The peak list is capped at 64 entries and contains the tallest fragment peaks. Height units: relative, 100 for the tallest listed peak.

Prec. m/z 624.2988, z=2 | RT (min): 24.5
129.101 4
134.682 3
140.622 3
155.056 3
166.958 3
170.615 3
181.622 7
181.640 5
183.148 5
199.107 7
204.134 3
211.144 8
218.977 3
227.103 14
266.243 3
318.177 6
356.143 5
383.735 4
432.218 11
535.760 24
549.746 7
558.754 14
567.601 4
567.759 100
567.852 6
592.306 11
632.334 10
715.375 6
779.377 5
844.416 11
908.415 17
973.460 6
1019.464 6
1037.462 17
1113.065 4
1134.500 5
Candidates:
- LPEEM[Oxidation]TVNGGGK | 99%
Mods: oxidation on M5
Error: -2.6 ppm
Share of listed intensity explained: 79%
Backbone bonds with an ion: 8 of 11
Order not shown by the fragments: T6-V7, G11-K12
What each peak is: 204.134 y2; 318.177 y4; 432.218 y5; 632.334 y7; 779.377 y8; 908.415 y9; 1037.462 y10; 1134.500 y11; 567.759 y11^2; 211.144 b2; 129.101 y1-H2O; 715.375 y8-CH4SO; 844.416 y9-CH4SO; 973.460 y10-CH4SO; 535.760 y11-CH4SO^2; 558.754 y11-H2O^2; 183.148 a2; 199.107 PE-CO internal; 227.103 PE internal; 356.143 PEE internal

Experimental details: In terms of species, the sample is from Arabidopsis thaliana. Experimental condition: genotype: DCS2 overexpression (YFP tag); treatment: immunoprecipitation bait DCS2 (YFP tag). The protease used was trypsin. Instrument = Orbitrap Fusion; fragmentation = HCD.